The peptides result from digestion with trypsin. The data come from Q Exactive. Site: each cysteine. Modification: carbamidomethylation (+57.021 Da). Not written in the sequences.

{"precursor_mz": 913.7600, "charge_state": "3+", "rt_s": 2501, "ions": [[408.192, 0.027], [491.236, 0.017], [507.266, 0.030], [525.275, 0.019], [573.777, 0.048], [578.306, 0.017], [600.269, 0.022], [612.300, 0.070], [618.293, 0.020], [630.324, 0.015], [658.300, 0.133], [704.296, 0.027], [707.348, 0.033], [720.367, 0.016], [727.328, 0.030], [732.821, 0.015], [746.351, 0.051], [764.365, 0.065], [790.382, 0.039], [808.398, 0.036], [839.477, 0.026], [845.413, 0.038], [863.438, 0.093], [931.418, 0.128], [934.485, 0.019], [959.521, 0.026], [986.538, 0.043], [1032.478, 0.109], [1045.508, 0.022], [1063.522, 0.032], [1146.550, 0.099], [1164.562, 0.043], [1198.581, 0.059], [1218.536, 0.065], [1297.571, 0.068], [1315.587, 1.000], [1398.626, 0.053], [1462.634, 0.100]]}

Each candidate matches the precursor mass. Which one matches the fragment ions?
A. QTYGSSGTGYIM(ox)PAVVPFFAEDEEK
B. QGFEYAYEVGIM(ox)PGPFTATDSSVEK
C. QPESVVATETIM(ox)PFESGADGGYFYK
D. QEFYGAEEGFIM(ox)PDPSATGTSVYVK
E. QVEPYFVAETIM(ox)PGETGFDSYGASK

Answer: E

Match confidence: almost certain
Fragment annotation: y5 (525.28); y6 +S (612.30); y7 +D (727.33); y9 +GF (931.42); y10 +T (1032.48); y12 +GE (1218.54); y13 +P (1315.59); y13++ (658.30); y14 +M(ox) (1462.63); b6 (764.37); b7 +V (863.44); b8 +A (934.49); b9 +E (1063.52); b10 +T (1164.56); y5-H2O (507.27); y13-H2O (1297.57); y14-CH4SO (1398.63); b5-NH3 (600.27); b6-H2O (746.35); b7-H2O (845.41); b9-H2O (1045.51); b10-H2O (1146.55); int(PYF) (408.19); int(PYFVA) (578.31); int(PYFVAE) (707.35)